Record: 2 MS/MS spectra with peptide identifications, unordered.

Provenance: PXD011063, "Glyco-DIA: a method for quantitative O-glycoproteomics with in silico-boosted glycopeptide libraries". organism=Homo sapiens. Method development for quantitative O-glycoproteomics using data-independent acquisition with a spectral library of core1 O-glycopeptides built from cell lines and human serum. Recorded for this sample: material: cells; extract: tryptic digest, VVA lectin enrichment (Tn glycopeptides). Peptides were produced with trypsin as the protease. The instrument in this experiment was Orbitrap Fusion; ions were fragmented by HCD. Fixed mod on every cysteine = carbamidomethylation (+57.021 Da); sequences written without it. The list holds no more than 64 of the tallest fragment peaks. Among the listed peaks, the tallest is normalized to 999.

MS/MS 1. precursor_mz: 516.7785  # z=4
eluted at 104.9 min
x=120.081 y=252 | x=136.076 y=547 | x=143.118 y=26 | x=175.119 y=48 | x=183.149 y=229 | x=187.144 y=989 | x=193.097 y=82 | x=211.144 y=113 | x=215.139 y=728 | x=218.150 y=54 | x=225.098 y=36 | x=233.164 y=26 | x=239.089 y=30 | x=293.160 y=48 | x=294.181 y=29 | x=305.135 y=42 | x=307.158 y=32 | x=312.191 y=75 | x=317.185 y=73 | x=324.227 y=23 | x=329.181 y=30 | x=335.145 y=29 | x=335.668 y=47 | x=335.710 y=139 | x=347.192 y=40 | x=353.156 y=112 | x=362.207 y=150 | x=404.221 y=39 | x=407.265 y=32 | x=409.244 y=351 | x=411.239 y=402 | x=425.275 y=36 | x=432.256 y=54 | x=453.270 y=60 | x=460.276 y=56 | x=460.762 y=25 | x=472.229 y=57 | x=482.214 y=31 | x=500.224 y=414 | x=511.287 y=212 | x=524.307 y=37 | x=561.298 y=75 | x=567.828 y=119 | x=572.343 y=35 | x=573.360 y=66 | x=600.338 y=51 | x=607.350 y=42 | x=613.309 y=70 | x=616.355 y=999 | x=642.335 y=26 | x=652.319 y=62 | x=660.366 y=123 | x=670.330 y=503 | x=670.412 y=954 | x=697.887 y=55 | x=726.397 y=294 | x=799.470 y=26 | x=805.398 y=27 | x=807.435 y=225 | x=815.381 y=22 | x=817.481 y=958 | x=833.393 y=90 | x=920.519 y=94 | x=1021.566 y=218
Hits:
- HSQFIGYPITLFVEKER | 99%
Peak assignments:
120.081 → F immonium
136.076 → Y immonium
175.119 → y_1
183.149 → internal PI-28
187.144 → internal IT-28
211.144 → internal PI
215.139 → internal IT
225.098 → b_2
294.181 → internal PIT-18
307.158 → b_5^2
312.191 → internal PIT
335.145 → b_3-18
335.668 → b_6^2
353.156 → b_3
362.207 → internal TLF
404.221 → y_6^2
411.239 → y_10^3
425.275 → internal PITL
432.256 → y_3
460.762 → y_7^2
472.229 → a_4
482.214 → b_4-18
500.224 → b_4
511.287 → y_8^2
561.298 → y_4
567.828 → y_9^2
572.343 → internal PITLF
607.350 → y_10-18^2
613.309 → b_5
616.355 → y_10^2
642.335 → a_6
652.319 → b_6-18
660.366 → y_5
670.330 → b_6
697.887 → y_11^2
726.397 → y_12^2
805.398 → a_7
807.435 → y_6
815.381 → b_7-18
833.393 → b_7
920.519 → y_7
1021.566 → y_8

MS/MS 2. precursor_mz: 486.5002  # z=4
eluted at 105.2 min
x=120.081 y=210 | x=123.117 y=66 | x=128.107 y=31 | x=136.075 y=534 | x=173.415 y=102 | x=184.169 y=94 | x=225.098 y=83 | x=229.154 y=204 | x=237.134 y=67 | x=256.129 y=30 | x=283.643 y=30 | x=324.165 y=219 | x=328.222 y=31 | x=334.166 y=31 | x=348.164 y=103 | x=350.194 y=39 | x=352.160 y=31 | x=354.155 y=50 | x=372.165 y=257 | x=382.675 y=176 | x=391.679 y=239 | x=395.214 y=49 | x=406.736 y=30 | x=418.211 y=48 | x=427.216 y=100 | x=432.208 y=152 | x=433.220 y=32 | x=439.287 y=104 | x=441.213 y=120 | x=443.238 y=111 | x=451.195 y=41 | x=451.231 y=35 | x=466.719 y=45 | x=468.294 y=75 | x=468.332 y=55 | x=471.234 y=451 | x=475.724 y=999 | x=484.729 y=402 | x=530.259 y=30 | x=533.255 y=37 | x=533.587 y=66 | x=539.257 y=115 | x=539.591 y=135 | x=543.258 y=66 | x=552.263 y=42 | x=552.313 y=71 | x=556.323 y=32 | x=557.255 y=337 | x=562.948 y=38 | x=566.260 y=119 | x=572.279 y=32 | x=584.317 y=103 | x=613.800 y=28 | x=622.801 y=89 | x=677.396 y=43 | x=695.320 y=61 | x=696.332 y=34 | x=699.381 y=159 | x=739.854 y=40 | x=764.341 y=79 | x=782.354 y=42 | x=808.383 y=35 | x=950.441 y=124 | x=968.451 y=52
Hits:
- RTHNGESVSYLFSHVPL | 99%
Peak assignments:
120.081 → F immonium
136.075 → Y immonium
225.098 → internal SH
229.154 → y_2
237.134 → internal HV
283.643 → b_5^2
324.165 → internal SHV
328.222 → y_3
348.164 → b_6^2
350.194 → y_6^2
354.155 → internal FSH-18
372.165 → internal FSH
382.675 → b_7-18^2
391.679 → b_7^2
395.214 → b_3
406.736 → y_7^2
432.208 → b_8-18^2
441.213 → b_8^2
471.234 → internal FSHV
475.724 → b_9-18^2
484.729 → b_9^2
539.257 → b_14^3
539.591 → b_14^3 M+1
552.313 → y_5
557.255 → b_10-18^2
566.260 → b_10^2
572.279 → b_15^3
613.800 → b_11-18^2
622.801 → b_11^2
695.320 → b_6
696.332 → b_12^2
699.381 → y_6
739.854 → b_13^2
764.341 → b_7-18
782.354 → b_7
808.383 → b_14^2
950.441 → b_9-18
968.451 → b_9